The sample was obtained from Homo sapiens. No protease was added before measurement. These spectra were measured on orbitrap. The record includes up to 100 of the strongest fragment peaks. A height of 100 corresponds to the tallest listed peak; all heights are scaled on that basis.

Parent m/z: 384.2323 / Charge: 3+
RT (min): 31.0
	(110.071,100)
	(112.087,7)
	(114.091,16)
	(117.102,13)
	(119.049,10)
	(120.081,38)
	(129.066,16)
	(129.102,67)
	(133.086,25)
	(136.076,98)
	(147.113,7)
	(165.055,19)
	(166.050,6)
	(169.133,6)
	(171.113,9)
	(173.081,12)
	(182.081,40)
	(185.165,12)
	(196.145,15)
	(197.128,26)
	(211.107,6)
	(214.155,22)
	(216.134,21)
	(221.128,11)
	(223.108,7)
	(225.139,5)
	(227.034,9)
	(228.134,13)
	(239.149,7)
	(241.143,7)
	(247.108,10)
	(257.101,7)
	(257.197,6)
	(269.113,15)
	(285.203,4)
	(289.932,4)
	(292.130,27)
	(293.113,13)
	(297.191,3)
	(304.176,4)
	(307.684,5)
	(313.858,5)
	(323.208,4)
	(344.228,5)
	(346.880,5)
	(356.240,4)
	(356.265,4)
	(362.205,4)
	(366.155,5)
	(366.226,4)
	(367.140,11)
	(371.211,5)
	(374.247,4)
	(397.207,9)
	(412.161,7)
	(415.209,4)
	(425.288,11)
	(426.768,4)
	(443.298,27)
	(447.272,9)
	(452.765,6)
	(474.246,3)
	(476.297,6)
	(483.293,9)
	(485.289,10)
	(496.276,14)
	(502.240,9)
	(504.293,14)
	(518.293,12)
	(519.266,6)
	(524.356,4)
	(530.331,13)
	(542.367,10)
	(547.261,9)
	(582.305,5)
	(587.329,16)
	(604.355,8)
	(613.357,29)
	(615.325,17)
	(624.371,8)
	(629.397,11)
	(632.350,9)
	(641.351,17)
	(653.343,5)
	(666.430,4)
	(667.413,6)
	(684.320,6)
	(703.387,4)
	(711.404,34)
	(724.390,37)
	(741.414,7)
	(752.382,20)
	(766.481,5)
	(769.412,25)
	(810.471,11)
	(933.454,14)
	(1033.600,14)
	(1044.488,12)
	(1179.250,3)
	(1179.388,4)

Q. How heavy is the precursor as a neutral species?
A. (m/z − 1.00728) × 3 = 1149.675 Da.

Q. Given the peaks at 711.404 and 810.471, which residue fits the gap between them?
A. Peak-to-peak difference 99.067; matches valine (V), residue mass 99.068.

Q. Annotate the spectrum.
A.
136.076	imm(Y)
182.081	y1+
211.107	b2-NH3+
228.134	b2+
269.113	y2+
304.176	y5-NH3++
323.208	b3-H2O+
344.228	SKK internal
356.265	KKV internal
443.298	VSKK internal
476.297	b9-H2O++
496.276	y4+
624.371	y5+
711.404	y6+
766.481	b7-NH3+
810.471	y7+
1033.600	y9-H2O+

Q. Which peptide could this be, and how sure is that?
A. {"VQIVSKKVSY": "99%"}